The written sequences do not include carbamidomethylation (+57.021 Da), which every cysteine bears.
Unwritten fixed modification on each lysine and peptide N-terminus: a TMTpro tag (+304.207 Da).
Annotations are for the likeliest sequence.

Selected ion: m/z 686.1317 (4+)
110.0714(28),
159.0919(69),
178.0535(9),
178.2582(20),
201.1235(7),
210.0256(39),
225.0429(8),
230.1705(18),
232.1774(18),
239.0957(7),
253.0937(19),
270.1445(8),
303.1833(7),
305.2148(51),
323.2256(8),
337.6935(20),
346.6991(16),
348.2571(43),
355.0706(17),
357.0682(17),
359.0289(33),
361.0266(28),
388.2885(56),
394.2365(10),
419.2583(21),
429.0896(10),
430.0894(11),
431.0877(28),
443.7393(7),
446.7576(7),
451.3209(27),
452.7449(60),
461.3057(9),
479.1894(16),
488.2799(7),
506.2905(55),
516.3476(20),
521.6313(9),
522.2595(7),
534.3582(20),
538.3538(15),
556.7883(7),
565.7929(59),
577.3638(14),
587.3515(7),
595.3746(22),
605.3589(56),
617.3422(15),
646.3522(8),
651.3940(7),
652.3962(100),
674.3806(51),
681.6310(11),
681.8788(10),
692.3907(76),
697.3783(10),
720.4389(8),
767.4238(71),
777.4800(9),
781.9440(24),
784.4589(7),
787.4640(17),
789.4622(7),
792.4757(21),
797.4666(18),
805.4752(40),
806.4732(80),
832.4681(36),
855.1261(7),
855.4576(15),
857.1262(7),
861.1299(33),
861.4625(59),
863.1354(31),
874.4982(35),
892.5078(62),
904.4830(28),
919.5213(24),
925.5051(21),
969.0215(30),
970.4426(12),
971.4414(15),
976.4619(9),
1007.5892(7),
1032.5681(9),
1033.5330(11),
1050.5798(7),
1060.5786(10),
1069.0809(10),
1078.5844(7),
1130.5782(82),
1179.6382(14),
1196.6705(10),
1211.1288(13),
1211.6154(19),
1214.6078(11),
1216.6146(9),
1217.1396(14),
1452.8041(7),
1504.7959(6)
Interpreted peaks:
mz,ion
110.0714,immonium H
159.0919,immonium W
201.1235,int. SL
253.0937,int. HD
305.2148,intact tag
419.2583,b(1)
443.7393,y(6)-18^2+
451.3209,y(1)
452.7449,y(6)^2+
479.1894,int. PEHD
488.2799,b(2)-18
506.2905,b(2)
516.3476,int. TK-18
521.6313,y(9)^3+
534.3582,int. TK
538.3538,y(2)
556.7883,y(8)-18^2+
565.7929,y(8)^2+
577.3638,a(3)
587.3515,b(3)-18
595.3746,y(3)
605.3589,b(3)
617.3422,y(11)^3+
646.3522,y(12)^3+
652.3962,y(4)
674.3806,b(4)-18
681.6310,p-18^4+
681.8788,p-17^4+
692.3907,b(4)
697.3783,b(13)^3+
720.4389,int. WTK
767.4238,y(5)
777.4800,a(5)
781.9440,y(9)^2+
787.4640,b(5)-18
797.4666,b(9)-18^2+
805.4752,b(5)
806.4732,b(9)^2+
832.4681,y(10)^2+
874.4982,b(6)-18
892.5078,b(6)
904.4830,y(6)
919.5213,b(11)^2+
925.5051,y(11)^2+
969.0215,y(12)^2+
1033.5330,y(7)
1060.5786,b(7)-18
1069.0809,y(14)^2+
1078.5844,b(7)
1130.5782,y(8)
1179.6382,b(8)
What it could be:
1. NSVSLSWTKPEHDGGSK (confidence 0.99)
PTMs: only the fixed ones; Theoretical neutral mass: 2740.4966 Da; Mass error: +0.4 ppm; Intensity explained: 65%; Bonds covered: 16 of 16; Measured neutral mass: 2740.498 Da; Order not fixed by the main ion series: none

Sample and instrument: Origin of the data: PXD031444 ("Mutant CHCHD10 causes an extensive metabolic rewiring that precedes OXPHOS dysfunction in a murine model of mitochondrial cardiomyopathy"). Species: Mus musculus. Sample details: material: heart. The sample was digested using trypsin. Instrument: Orbitrap Fusion Lumos, HCD.